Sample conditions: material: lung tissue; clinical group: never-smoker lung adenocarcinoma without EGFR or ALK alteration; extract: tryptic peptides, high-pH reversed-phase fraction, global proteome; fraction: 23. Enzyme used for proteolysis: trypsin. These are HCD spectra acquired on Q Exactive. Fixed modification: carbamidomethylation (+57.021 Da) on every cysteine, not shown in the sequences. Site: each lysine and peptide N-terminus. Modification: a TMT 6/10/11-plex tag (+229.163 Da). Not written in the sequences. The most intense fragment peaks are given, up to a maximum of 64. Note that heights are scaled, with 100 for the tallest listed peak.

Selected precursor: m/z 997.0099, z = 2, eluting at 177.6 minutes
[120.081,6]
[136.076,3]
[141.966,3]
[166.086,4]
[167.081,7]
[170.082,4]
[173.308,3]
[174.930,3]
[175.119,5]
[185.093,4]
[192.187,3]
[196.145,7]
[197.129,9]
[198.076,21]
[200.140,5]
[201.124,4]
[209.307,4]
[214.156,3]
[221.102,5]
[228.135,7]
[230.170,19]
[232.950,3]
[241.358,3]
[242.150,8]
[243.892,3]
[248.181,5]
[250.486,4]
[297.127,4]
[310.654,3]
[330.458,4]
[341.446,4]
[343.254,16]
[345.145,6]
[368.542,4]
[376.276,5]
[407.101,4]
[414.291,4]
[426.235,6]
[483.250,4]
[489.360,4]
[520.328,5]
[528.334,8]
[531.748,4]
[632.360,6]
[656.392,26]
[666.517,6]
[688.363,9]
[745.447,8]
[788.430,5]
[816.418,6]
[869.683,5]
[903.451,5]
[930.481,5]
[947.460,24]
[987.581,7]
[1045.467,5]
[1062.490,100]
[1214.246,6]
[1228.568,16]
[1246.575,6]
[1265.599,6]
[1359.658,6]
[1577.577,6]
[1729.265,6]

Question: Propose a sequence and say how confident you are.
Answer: IANQCMDPSLQVQLF [very strong, 99%]

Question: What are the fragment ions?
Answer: y1 +F = 166.086; b1 +I = 343.254; b2 +A = 414.291; b3 +N = 528.334; b4 +Q = 656.392; b5 +C = 816.418; b6 +M = 947.460; b7 +D = 1062.490; b9 +PS = 1246.575; b10 +L = 1359.658; b7-NH3 = 1045.467; b9-H2O = 1228.568; a5 = 788.430; PS-H2O internal = 167.081; PS internal = 185.093; QV-CO internal = 200.140; SL internal = 201.124; LQ-CO internal = 214.156; QV internal = 228.135; LQ internal = 242.150; PSLQ internal = 426.235; imm(F) = 120.081; cleaved tag = 230.170